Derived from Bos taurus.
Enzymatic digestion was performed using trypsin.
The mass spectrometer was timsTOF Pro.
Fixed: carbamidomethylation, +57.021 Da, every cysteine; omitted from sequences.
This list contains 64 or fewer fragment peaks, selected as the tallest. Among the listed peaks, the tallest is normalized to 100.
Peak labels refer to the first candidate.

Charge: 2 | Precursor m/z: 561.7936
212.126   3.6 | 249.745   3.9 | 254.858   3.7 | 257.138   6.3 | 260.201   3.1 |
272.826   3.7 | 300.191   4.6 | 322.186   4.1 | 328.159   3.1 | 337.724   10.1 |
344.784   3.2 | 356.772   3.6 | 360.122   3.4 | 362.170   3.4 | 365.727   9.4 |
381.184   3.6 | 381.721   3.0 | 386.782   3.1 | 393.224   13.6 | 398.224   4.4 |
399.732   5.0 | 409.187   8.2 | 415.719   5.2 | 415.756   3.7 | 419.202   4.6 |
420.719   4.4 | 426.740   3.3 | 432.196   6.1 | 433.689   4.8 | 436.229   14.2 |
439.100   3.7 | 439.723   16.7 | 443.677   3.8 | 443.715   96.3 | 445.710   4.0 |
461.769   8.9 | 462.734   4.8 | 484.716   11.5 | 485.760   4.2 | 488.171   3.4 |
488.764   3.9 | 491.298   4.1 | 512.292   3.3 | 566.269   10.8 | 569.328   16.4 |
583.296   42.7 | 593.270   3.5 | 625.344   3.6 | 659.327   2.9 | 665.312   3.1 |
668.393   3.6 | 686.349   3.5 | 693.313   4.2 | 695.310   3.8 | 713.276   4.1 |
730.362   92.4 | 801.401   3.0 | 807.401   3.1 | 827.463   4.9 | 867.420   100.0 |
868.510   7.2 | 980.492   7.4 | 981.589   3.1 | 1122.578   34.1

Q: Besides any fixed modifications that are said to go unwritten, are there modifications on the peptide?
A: Negative.

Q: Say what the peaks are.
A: y2+ (322.19), y3+ (436.23), y4+ (583.30), y5+ (730.36), y6+ (867.42), b4+ (393.22), b7+ (801.40), y3-NH3+ (419.20), y4-NH3+ (566.27), p+ (1122.58), internal FFN (409.19)

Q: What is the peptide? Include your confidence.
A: AALHFFNFR, probability 99%

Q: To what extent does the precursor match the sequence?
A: From the calculated m/z, 561.7958, an error of -3.9 ppm follows.

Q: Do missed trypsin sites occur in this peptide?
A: No, none.

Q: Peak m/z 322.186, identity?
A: m/z 322.186: y2+, the last 2 residues (FR), charge 1+.

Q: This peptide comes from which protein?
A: Retinoic acid receptor responder (Tazarotene induced) 1 (RARRES1, Q0P5D6), residues 64 to 72.